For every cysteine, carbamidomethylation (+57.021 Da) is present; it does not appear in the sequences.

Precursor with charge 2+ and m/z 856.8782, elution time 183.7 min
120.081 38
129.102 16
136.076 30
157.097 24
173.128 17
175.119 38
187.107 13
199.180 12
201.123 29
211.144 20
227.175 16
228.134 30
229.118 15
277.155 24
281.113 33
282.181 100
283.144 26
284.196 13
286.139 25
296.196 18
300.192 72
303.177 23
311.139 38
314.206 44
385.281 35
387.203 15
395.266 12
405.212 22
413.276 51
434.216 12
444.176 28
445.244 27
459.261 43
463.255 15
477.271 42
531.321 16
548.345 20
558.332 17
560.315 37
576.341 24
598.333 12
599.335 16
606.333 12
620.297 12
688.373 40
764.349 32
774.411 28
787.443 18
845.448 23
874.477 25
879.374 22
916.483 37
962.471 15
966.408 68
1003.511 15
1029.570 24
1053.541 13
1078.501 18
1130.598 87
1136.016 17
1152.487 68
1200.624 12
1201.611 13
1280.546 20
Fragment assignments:
y1 +R	175.119
y2 +Q	303.177
y3 +M	434.216
y4 +W	620.297
y6 +GS	764.349
y7 +D	879.374
y8 +S	966.408
y9 +W	1152.487
y10 +Q	1280.546
b2 +LD	229.118
b3 +G	286.139
a2	201.123
imm(F)	120.081
Peptide: LDGFQWSDGSWMQR
Match probability: 0.99
Chemical formula: C76H105N21O23S | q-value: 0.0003 | Precursor neutral mass: 1711.742 Da | Residues whose order the peaks leave open: L1-D2, G9-S10

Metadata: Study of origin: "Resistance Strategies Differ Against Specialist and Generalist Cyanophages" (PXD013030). The sample: organism: Synechococcus; treatment: cyanophage infection. The peptides come from proteins digested with trypsin. Acquisition details: instrument Q Exactive, fragmentation HCD.